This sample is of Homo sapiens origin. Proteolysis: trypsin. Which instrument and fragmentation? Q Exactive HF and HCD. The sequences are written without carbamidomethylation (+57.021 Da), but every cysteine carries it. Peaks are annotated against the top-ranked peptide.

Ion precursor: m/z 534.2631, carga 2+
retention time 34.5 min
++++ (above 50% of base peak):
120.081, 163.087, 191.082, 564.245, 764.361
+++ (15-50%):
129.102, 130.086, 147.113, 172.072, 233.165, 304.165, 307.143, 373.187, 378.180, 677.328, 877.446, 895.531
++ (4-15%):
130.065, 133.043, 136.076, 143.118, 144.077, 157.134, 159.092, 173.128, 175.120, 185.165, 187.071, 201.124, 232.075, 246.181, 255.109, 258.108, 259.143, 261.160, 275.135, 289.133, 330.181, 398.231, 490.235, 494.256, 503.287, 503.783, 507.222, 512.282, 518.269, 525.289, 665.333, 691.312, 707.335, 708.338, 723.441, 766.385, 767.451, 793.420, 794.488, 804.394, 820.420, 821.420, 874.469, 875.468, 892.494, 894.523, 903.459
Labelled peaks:
y(1) +K	147.113
y(2) +C	307.143
y(3) +A	378.180
y(4) +E	507.222
y(5) +G	564.245
y(6) +L	677.328
y(7) +S	764.361
y(8) +I	877.446
b(1) +[+43.0058]-F	191.082
b(2) +I	304.165
y(1)-H2O	129.102
y(1)-NH3	130.086
y(2)-H2O	289.133
b(3)-H2O	373.187
a(1)	163.087
IS-CO internal	173.128
GE internal	187.071
IS internal	201.124
AC internal	232.075
GEA internal	258.108
imm. F	120.081
imm. C(cam)	133.043
What it could be:
* [+43.0058]-FISLGEACK (90%)
Calculated monoisotopic mass: 1066.5117 Da
Precursor error: -0.1 ppm
Intensity explained: 65%
Bond coverage: 8 of 8
Residues the ladder does not order: none